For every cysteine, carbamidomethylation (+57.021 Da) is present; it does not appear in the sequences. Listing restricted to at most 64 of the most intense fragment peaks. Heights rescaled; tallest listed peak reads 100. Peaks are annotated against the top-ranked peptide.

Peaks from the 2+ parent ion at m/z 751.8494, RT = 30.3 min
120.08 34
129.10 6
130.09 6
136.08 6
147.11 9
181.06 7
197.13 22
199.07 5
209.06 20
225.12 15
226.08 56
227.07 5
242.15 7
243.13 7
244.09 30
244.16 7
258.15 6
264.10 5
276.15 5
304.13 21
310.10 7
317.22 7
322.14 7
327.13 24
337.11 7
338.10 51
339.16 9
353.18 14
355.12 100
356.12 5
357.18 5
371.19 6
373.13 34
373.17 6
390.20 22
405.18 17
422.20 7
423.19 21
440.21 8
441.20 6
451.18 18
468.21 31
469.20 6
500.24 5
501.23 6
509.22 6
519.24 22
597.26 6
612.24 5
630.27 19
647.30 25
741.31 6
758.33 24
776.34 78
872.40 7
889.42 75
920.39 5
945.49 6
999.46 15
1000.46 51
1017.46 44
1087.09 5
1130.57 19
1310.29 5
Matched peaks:
147.11 → y1 +K
276.15 → y2 +E
390.20 → y3 +N
519.24 → y4 +E
647.30 → y5 +Q
776.34 → y6 +E
889.42 → y7 +I
1130.57 → y9 +LQ
244.09 → b2 +EN
373.13 → b3 +E
129.10 → y1-H2O
130.09 → y1-NH3
258.15 → y2-H2O
373.17 → y3-NH3
501.23 → y4-H2O
630.27 → y5-NH3
758.33 → y6-H2O
872.40 → y7-NH3
999.46 → y8-H2O
1000.46 → y8-NH3
500.24 → y8-H2O++
226.08 → b2-H2O
227.07 → b2-NH3
355.12 → b3-H2O
468.21 → b4-H2O
597.26 → b5-NH3
225.12 → internal EL-H2O
242.15 → internal LQ
243.13 → internal EL
339.16 → internal NEL-H2O
353.18 → internal ELQ-H2O
357.18 → internal NEL
371.19 → internal ELQ
Leading candidate: ENELQIEQENEK [0.99]
PTMs: none; Elemental formula: C61H99N17O27; Share of listed intensity explained: 65%; Source protein: Ras association domain-containing protein 8 (RASSF8, Q8NHQ8); Residues: 227-238; Organism: Homo sapiens; Precursor neutral mass: 1501.684 Da

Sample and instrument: Sampled organism(s): Homo sapiens. Fragmentation mode: HCD.